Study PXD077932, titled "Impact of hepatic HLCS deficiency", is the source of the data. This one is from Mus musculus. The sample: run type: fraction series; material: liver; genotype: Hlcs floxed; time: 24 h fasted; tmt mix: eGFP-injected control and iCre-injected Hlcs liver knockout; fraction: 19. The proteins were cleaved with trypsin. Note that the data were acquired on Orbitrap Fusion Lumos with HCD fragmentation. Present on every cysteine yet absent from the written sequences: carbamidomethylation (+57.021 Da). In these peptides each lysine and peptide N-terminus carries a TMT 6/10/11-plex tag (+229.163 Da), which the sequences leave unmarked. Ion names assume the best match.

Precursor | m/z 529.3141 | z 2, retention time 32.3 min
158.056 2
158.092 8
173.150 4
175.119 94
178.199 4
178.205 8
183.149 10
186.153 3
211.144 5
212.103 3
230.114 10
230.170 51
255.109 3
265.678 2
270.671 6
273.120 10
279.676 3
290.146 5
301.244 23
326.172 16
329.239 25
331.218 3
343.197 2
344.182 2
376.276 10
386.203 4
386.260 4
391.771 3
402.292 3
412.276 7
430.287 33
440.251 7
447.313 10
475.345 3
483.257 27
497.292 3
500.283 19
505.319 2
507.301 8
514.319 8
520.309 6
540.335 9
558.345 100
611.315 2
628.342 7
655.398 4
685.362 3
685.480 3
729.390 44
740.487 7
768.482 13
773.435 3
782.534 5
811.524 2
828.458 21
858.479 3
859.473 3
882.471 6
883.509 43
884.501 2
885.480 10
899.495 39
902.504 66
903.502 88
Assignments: y1-NH3 (158.092), y1 (175.119), internal PL-CO (183.149), internal PL (211.144), internal TQ-H2O (212.103), internal TQ (230.114), whole tag (230.170), y2-NH3 (273.120), y2 (290.146), a1 (301.244), internal PLD (326.172), b1 (329.239), y3-NH3 (386.203), a2 (402.292), b2-H2O (412.276), b2 (430.287), internal TQPL (440.251), y4-NH3 (483.257), y4 (500.283), prec-H2O(2+) (520.309), b3-H2O (540.335), b3 (558.345), y5-NH3 (611.315), y5 (628.342), b4 (655.398), y6 (729.390), a5 (740.487), b5 (768.482), b6 (883.509)
Ranking:
* VTQPLDR: high, 99%
Molecular formula: C43[13C]4H81N12[15N]O14
Intensity explained: 63%
Cleavages seen: 6 of 6
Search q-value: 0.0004
From protein: Cadherin-1 (Cdh1, P09803)
Observed mass: 1056.614 Da
Order not shown by the fragments: none